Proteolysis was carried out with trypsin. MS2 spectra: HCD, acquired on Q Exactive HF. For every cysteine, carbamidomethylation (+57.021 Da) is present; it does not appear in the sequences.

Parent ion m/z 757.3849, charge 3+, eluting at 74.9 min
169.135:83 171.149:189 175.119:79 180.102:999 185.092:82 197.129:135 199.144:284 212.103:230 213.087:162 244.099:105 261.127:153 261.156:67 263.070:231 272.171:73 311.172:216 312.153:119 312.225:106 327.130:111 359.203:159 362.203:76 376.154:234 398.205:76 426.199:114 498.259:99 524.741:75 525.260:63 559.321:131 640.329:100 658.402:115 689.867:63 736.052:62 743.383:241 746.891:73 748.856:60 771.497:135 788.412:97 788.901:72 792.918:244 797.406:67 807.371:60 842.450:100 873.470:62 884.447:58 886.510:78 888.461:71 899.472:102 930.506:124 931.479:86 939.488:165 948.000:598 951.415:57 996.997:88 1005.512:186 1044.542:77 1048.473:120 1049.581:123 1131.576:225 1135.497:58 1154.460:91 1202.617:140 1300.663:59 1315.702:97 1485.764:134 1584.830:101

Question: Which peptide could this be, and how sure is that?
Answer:
  IM(+15.99)DPNVVGQNHYDIARGVQK (high, 99%)

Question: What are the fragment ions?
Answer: 197.129 b2-CH4SO, 261.127 b2, 311.172 PNV internal, 327.130 DPN internal, 376.154 b3, 426.199 DPNV internal, 658.402 y6, 736.052 prec-CH4SO^3+, 743.383 y13^2+, 792.918 y14^2+, 842.450 y15^2+, 886.510 y8, 899.472 y16^2+, 939.488 y17-NH3^2+, 948.000 y17^2+, 996.997 y18-NH3^2+, 1005.512 y18^2+, 1049.581 y9, 1485.764 y13, 1584.830 y14

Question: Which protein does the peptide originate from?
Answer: ATP synthase subunit beta, mitochondrial (atp-2, P46561, Caenorhabditis elegans), residues 416 to 435.

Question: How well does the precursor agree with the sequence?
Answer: The calculated m/z comes out at 757.3831, for an error of +2.4 ppm.

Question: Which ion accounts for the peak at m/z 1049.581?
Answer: At m/z 1049.581 the ion is y9, which denotes the last 9 residues (YDIARGVQK), charge 1+.